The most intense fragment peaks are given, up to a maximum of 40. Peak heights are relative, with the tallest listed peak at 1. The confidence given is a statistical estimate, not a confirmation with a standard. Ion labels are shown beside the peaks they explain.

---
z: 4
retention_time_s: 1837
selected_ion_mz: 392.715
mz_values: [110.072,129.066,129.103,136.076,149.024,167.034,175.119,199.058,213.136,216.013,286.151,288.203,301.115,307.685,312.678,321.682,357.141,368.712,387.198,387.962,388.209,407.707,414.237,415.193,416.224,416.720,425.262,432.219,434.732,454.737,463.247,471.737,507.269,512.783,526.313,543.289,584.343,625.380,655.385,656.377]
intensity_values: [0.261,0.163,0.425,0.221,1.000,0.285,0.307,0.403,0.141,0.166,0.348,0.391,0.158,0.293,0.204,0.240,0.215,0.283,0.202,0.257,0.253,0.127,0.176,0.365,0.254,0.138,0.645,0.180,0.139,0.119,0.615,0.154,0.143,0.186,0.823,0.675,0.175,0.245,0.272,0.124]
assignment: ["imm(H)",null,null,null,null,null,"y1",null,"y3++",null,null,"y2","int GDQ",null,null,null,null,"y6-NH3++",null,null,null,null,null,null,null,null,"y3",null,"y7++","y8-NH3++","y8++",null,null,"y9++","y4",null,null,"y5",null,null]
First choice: SLSVRVGDQVTHIR as its M+1 isotope (prob. 0.90)
Molecular formula: C66H115N23O21; Theoretical neutral mass: 1565.8638 Da; Bonds covered: 8 of 13; Protein: Tyrosine-protein phosphatase non-receptor type 6 (PTPN6, P29350); Position in protein: 40-53

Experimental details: The sample analysed here came from Homo sapiens. The spectra were recorded with HCD fragmentation.